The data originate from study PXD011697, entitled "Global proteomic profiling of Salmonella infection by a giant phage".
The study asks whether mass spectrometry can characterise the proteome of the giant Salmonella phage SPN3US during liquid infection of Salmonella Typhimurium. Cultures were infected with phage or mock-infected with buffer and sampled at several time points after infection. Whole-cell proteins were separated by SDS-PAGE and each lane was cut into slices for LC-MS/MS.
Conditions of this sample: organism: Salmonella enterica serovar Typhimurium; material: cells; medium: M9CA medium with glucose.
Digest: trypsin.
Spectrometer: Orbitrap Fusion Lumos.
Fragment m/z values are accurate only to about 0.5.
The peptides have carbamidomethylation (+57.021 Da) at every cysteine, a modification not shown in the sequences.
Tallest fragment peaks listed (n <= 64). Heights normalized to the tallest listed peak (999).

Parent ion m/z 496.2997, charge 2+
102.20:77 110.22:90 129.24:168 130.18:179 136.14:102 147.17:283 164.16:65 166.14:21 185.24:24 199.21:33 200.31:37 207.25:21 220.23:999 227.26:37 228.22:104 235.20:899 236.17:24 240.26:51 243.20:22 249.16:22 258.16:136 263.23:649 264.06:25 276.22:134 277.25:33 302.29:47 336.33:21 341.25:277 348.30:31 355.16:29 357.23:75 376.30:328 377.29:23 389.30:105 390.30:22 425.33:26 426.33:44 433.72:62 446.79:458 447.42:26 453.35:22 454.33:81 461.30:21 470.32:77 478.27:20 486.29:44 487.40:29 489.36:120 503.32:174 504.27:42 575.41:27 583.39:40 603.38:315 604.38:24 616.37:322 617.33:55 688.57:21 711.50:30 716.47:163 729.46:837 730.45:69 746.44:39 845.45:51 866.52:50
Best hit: [Delta:H(2)C(2)]-VHIINLEK
Probability correct: 0.90
Mods: an acetaldehyde adduct on the N-terminus | Precursor error: -1.4 ppm | Intensity explained: 63% | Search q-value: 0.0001 | Residues the ladder does not order: none
Ions assigned: 110.22 is H immonium; 129.24 is y1-H2O; 130.18 is y1-NH3; 147.17 is y1; 235.20 is a2; 258.16 is y2-H2O; 263.23 is b2; 276.22 is y2; 348.30 is a3; 376.30 is b3; 377.29 is b3 isotope; 389.30 is y3; 390.30 is y3 isotope; 486.29 is y4-NH3; 489.36 is b4; 503.32 is y4; 504.27 is y4 isotope; 575.41 is a5; 603.38 is b5; 604.38 is b5 isotope; 616.37 is y5; 617.33 is y5 isotope; 711.50 is y6-H2O; 716.47 is b6; 729.46 is y6; 730.45 is y6 isotope; 845.45 is b7; 866.52 is y7